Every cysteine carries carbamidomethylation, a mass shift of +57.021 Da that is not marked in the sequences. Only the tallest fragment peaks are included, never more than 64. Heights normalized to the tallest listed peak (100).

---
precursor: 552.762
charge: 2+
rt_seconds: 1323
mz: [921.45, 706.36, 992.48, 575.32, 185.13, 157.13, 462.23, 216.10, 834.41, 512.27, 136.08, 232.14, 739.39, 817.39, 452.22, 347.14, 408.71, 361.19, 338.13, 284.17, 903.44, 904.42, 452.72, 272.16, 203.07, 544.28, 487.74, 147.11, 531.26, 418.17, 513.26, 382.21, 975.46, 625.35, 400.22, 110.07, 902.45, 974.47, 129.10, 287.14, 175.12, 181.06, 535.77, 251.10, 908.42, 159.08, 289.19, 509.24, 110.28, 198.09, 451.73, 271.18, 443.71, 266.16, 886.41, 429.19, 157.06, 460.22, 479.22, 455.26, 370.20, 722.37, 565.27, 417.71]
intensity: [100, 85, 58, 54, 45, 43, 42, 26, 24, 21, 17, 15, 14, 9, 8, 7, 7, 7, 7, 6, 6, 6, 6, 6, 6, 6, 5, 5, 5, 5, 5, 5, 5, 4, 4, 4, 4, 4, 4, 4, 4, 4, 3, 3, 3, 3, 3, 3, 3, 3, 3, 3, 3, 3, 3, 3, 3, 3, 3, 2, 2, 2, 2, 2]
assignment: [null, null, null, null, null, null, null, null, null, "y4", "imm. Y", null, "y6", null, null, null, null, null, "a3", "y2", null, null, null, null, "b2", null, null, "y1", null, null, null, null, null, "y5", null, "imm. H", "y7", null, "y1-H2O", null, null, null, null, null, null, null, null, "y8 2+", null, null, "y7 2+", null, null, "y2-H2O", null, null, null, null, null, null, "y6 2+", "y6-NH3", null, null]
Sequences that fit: {"SN[+0.9840]YNLPMHK": 0.90}
Elemental formula: C48H73N13O15S | Monoisotopic mass: 1103.5070 Da | Share of listed intensity explained: 14% | Bond coverage: 7 of 8 | Species: Mus musculus | Measured neutral mass: 1103.509 Da

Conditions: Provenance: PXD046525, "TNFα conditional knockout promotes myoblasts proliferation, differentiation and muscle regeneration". Sampled organism(s): Mus musculus. The sample: material: primary myoblasts; genotype: floxed control (Tnf flox); time: 2 days differentiation; extract: cytoplasmic protein fraction. Proteolysis was carried out with trypsin. Fragmentation was carried out by HCD, with Orbitrap Exploris 480 as the instrument.